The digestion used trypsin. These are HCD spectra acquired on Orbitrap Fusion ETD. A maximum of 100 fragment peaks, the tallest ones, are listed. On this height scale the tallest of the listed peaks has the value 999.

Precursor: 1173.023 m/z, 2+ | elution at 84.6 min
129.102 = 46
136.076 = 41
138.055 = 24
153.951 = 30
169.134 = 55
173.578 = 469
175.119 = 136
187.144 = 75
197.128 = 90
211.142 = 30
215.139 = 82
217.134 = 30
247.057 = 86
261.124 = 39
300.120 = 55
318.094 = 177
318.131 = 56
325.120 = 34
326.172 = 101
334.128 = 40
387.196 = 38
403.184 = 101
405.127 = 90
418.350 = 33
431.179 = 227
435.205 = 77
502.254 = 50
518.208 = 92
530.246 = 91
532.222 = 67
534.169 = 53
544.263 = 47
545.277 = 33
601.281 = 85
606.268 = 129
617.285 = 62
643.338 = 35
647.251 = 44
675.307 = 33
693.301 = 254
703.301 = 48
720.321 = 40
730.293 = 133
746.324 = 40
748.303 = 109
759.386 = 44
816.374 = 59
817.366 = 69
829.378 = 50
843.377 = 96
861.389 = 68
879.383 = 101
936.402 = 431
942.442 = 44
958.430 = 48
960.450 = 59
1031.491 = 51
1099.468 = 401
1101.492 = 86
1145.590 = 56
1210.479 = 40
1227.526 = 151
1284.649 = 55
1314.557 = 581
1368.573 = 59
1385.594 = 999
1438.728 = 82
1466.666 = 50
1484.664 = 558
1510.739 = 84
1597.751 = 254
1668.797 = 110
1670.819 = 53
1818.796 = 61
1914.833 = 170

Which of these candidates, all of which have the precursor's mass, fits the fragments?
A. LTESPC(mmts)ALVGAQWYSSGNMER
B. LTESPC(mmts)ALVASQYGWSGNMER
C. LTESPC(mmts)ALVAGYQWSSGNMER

Candidate B. Matches among the b and y ions: 13 for A, 20 for B and 15 for C.

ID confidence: confident, 99%
Identified fragments:
m/z 1385.59: y_12
m/z 1314.56: y_11
m/z 1484.66: y_13
m/z 936.40: y_8
m/z 1099.47: y_9
m/z 693.30: y_6
m/z 1597.75: y_14
m/z 431.18: internal PC(mmts)AL
m/z 318.09: internal PC(mmts)A
m/z 1914.83: y_17
m/z 1227.53: y_10
m/z 175.12: y_1
m/z 730.29: b_7-H2O
m/z 606.27: y_5
m/z 1668.80: y_15
m/z 748.30: b_7
m/z 326.17: b_3-H2O
m/z 879.38: y_7
m/z 843.38: b_8-H2O
m/z 530.25: internal PC(mmts)ALV
m/z 405.13: internal SPC(mmts)A
m/z 197.13: b_2-H2O
m/z 247.06: internal PC(mmts)
m/z 215.14: b_2
m/z 435.21: y_3
m/z 187.14: a_2
m/z 861.39: b_8
m/z 532.22: y_4-NH3
m/z 960.45: b_9
m/z 1368.57: y_12-NH3
m/z 318.13: internal TES
m/z 300.12: internal TES-H2O
m/z 1031.49: b_10
m/z 1466.67: b_14
m/z 942.44: b_9-H2O
m/z 136.08: Imm-Y
m/z 334.13: internal C(mmts)AL